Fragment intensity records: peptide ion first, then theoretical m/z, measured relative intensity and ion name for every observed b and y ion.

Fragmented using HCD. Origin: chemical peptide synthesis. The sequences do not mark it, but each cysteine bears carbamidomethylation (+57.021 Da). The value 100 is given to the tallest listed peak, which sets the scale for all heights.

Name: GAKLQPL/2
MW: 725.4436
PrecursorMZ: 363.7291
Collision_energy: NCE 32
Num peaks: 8
129.066 13 b2
132.102 6 y1
229.155 100 y2
257.161 11 b3
357.213 3 y3
370.245 44 b4
498.303 41 b5
598.392 3 y5

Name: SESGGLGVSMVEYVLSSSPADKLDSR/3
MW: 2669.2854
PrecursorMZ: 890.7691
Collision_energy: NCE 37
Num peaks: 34
175.119 6 y1
217.082 53 b2
262.151 100 y2
304.114 11 b3
377.178 10 y3
418.157 4 b5
451.241 7 y8++
490.262 9 y4
494.757 1 y9++
531.241 4 b6
581.789 3 y11++
588.262 2 b7
618.357 66 y5
638.331 7 y12++
687.331 2 b8
687.865 4 y13++
733.384 7 y6
769.396 5 y14++
804.421 5 y7
833.918 5 y15++
883.452 4 y16++
901.474 53 y8
948.972 2 y17++
988.506 31 y9
992.488 5 y18++
1042.022 2 y19++
1070.533 4 y20++
1075.538 36 y10
1133.514 3 b12
1162.570 74 y11
1275.654 77 y12
1374.722 28 y13
1537.786 18 y14
1666.828 13 y15

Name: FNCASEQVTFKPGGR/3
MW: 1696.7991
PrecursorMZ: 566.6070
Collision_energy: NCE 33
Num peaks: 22
175.119 4 y1
257.658 3 y5++
262.119 35 b2
289.162 4 y3
381.716 9 y7++
386.215 100 y4
422.149 9 b3
431.251 7 y8++
495.280 11 y9++
514.310 27 y5
559.801 13 y10++
603.317 53 y11++
638.836 33 y12++
661.378 28 y6
718.851 31 y13++
762.426 69 y7
775.873 8 y14++
861.494 29 y8
989.553 14 y9
1118.595 5 y10
1205.627 9 y11
1276.664 4 y12

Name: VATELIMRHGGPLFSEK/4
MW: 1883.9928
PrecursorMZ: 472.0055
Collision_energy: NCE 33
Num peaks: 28
147.113 44 y1
171.113 35 b2
255.632 1 y4++
272.160 2 b3
276.155 15 y2
360.700 9 y6++
363.187 49 y3
457.912 3 y12+++
486.251 5 y9++
495.606 7 y13+++
510.256 44 y4
564.301 11 y10++
572.303 11 y15+++
583.311 9 b11++
595.982 5 y16+++
623.340 12 y5
629.822 70 y11++
631.837 1 b12++
686.364 81 y12++
720.393 16 y6
742.906 100 y13++
777.414 8 y7
807.427 49 y14++
834.436 20 y8
857.951 6 y15++
971.495 10 y9
1127.596 2 y10
1258.636 2 y11